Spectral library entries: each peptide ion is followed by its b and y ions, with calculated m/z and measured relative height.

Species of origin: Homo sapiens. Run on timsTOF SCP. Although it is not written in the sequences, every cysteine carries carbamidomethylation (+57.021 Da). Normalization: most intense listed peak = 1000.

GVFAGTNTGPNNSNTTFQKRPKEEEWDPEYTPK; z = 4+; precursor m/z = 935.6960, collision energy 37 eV
mz 304.17 intensity 703 (b3)
mz 375.20 intensity 734 (b4)
mz 432.22 intensity 547 (b5)
mz 508.28 intensity 422 (y4)
mz 734.37 intensity 828 (y6)
mz 748.36 intensity 1000 (b8)
mz 805.38 intensity 891 (b9)

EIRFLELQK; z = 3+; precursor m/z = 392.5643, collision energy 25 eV
mz 275.17 intensity 1000 (y2)
mz 388.26 intensity 333 (y3)
mz 399.24 intensity 259 (b3)
mz 467.28 intensity 296 (y7^2+)
mz 517.30 intensity 741 (y4)
mz 546.30 intensity 444 (b4)
mz 659.39 intensity 543 (b5)

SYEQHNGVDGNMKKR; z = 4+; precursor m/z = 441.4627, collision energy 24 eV
mz 303.21 intensity 626 (y2)
mz 424.72 intensity 934 (y7^2+)
mz 431.31 intensity 604 (y3)
mz 502.77 intensity 1000 (y9^2+)
mz 559.79 intensity 450 (y10^2+)
mz 562.35 intensity 626 (y4)
mz 628.32 intensity 286 (y11^2+)
mz 676.39 intensity 494 (y5)
mz 692.35 intensity 791 (y12^2+)
mz 733.41 intensity 396 (y6)
mz 848.44 intensity 363 (y7)
mz 1004.53 intensity 637 (y9)

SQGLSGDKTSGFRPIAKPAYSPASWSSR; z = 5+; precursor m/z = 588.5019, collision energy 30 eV
mz 273.12 intensity 771 (b3)
mz 349.18 intensity 482 (y3)
mz 387.19 intensity 542 (b8^2+)
mz 395.70 intensity 675 (y7^2+)
mz 439.21 intensity 1000 (y8^2+)
mz 535.26 intensity 988 (y4)
mz 604.79 intensity 663 (y11^2+)
mz 622.29 intensity 675 (y5)
mz 661.33 intensity 916 (b13^2+)
mz 693.33 intensity 434 (y6)
mz 790.38 intensity 566 (y7)
mz 877.42 intensity 265 (y8)
mz 1165.55 intensity 108 (b12)

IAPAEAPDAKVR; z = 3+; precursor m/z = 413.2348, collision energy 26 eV
mz 274.19 intensity 457 (y2)
mz 294.68 intensity 367 (y5^2+)
mz 343.20 intensity 392 (y6^2+)
mz 353.22 intensity 362 (b4)
mz 378.72 intensity 201 (y7^2+)
mz 402.28 intensity 317 (y3)
mz 443.24 intensity 271 (y8^2+)
mz 473.32 intensity 1000 (y4)
mz 527.29 intensity 101 (y10^2+)
mz 588.35 intensity 116 (y5)
mz 685.40 intensity 462 (y6)
mz 756.44 intensity 467 (y7)
mz 885.48 intensity 196 (y8)
mz 956.52 intensity 95 (y9)

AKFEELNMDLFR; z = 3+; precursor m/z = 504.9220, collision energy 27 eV
mz 322.19 intensity 428 (y2)
mz 341.17 intensity 538 (y5^2+)
mz 435.27 intensity 1000 (y3)
mz 476.25 intensity 235 (b4)
mz 519.26 intensity 235 (y8^2+)
mz 550.30 intensity 924 (y4)
mz 583.78 intensity 76 (y9^2+)
mz 605.29 intensity 76 (b5)
mz 681.34 intensity 672 (y5)
mz 718.38 intensity 235 (b6)
mz 795.38 intensity 344 (y6)
mz 832.42 intensity 471 (b7)
mz 908.47 intensity 344 (y7)

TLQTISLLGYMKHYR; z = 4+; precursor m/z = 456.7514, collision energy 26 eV
mz 343.20 intensity 685 (b3)
mz 444.25 intensity 609 (b4)
mz 449.22 intensity 1000 (y6^2+)
mz 475.24 intensity 533 (y3)
mz 477.73 intensity 120 (y7^2+)
mz 534.28 intensity 609 (y8^2+)
mz 603.34 intensity 772 (y4)
mz 634.33 intensity 663 (y10^2+)
mz 734.38 intensity 565 (y5)
mz 954.46 intensity 98 (y7)

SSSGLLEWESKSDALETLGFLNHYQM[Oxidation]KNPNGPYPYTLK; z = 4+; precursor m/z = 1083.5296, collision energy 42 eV
mz 361.24 intensity 732 (y3)
mz 432.21 intensity 585 (b5)
mz 524.31 intensity 305 (y4)
mz 545.29 intensity 110 (b6)
mz 575.30 intensity 939 (y10^2+)
mz 621.36 intensity 451 (y5)
mz 632.32 intensity 817 (y11^2+)
mz 674.34 intensity 573 (b7)
mz 703.83 intensity 585 (b13^2+)
mz 739.34 intensity 805 (b14^2+)
mz 860.41 intensity 549 (b8)
mz 881.48 intensity 268 (y7)
mz 938.50 intensity 268 (y8)
mz 983.98 intensity 1000 (y16^2+)

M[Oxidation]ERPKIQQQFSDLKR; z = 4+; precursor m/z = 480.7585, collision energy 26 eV
mz 303.21 intensity 856 (y2)
mz 309.68 intensity 610 (y5^2+)
mz 386.21 intensity 517 (b6^2+)
mz 416.30 intensity 415 (y3)
mz 433.19 intensity 483 (b3)
mz 450.24 intensity 415 (b7^2+)
mz 531.32 intensity 390 (y4)
mz 575.30 intensity 491 (y9^2+)
mz 578.30 intensity 1000 (b9^2+)
mz 618.36 intensity 780 (y5)
mz 658.33 intensity 407 (b5)
mz 765.43 intensity 186 (y6)

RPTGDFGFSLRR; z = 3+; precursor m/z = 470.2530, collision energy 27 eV
mz 254.16 intensity 540 (b2)
mz 339.71 intensity 753 (y5^2+)
mz 412.23 intensity 135 (b4)
mz 441.75 intensity 865 (y7^2+)
mz 527.26 intensity 393 (b5)
mz 527.78 intensity 551 (y9^2+)
mz 617.82 intensity 1000 (b11^2+)
mz 626.83 intensity 730 (y11^2+)
mz 678.40 intensity 641 (y5)
mz 731.35 intensity 416 (b7)
mz 735.43 intensity 393 (y6)

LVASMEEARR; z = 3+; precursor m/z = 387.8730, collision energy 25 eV
mz 402.26 intensity 276 (y3)
mz 439.71 intensity 942 (y7^2+)
mz 475.23 intensity 1000 (y8^2+)
mz 524.76 intensity 896 (y9^2+)
mz 531.30 intensity 942 (y4)
mz 791.38 intensity 425 (y6)

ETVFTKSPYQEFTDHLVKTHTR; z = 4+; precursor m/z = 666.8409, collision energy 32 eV
mz 231.10 intensity 473 (b2)
mz 276.17 intensity 520 (y2)
mz 330.17 intensity 440 (b3)
mz 397.21 intensity 127 (b7^2+)
mz 413.23 intensity 527 (y3)
mz 427.76 intensity 240 (y7^2+)
mz 496.29 intensity 700 (y8^2+)
mz 514.27 intensity 567 (y4)
mz 553.81 intensity 333 (y9^2+)
mz 604.33 intensity 420 (y10^2+)
mz 642.37 intensity 1000 (y5)
mz 677.86 intensity 573 (y11^2+)
mz 729.35 intensity 153 (b12^2+)
mz 741.44 intensity 653 (y6)
mz 742.39 intensity 833 (y12^2+)
mz 806.42 intensity 700 (y13^2+)
mz 837.39 intensity 207 (b14^2+)
mz 854.52 intensity 127 (y7)
mz 936.47 intensity 280 (y15^2+)
mz 962.46 intensity 153 (b16^2+)
mz 979.99 intensity 133 (y16^2+)
mz 991.58 intensity 207 (y8)
mz 1207.65 intensity 227 (y10)
mz 1310.63 intensity 267 (b11)

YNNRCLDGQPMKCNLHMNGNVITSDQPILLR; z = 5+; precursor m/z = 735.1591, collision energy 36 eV
mz 278.11 intensity 791 (b2)
mz 306.22 intensity 800 (y5^2+)
mz 401.29 intensity 664 (y3)
mz 471.27 intensity 427 (y8^2+)
mz 514.37 intensity 318 (y4)
mz 548.26 intensity 427 (b4)
mz 561.24 intensity 418 (b9^2+)
mz 611.42 intensity 1000 (y5)
mz 739.48 intensity 354 (y6)
mz 835.95 intensity 418 (y15^2+)
mz 854.51 intensity 491 (y7)
mz 876.37 intensity 527 (b14^2+)
mz 932.92 intensity 636 (b15^2+)
mz 936.40 intensity 400 (b7)
mz 941.54 intensity 464 (y8)
mz 1121.48 intensity 336 (b9)